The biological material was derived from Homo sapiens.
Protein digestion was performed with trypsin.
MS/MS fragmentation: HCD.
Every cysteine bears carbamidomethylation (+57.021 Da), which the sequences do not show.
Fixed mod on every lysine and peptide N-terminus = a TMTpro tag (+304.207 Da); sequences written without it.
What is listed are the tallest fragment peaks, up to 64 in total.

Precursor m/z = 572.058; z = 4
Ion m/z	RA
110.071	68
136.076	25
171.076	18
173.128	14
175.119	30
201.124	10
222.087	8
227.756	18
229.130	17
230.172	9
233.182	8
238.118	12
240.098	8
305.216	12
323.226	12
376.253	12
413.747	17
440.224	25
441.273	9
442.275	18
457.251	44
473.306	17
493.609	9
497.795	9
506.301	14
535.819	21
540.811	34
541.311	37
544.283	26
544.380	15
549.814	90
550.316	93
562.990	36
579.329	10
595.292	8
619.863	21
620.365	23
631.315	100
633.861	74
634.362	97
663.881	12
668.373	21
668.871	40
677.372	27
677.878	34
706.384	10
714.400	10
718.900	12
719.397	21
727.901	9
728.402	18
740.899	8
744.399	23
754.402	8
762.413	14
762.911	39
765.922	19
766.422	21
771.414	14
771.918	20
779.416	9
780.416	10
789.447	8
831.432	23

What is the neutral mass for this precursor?
Take the m/z, subtract 1.00728, multiply what remains by 4, and you get 2284.203 Da.

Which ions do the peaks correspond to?
y1+ +R	175.12
y4+ +PGQ	457.25
y4++	229.13
y5+ +S	544.28
y6+ +S	631.32
y7+ +L	744.40
y8+ +S	831.43
b7++	506.30
b8++ +S	549.81
b10++ +PA	633.86
b11++ +S	677.37
b12++ +T	727.90
b13++ +S	771.41
y4-NH3+	440.22
b8-H2O++	540.81
b11-H2O++	668.37
b12-H2O++	718.90
b13-H2O++	762.41
int SL-CO	173.13
int SL	201.12
intact tag	305.22
b8-H2O++ M+1	541.31
b8++ M+1	550.32
b10++ M+1	634.36
b11++ M+1	677.88
b12-H2O++ M+1	719.40
b13++ M+1	771.92

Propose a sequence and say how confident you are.
#1 RPPGPTTSPASTSLSSPGQR (confidence 99%)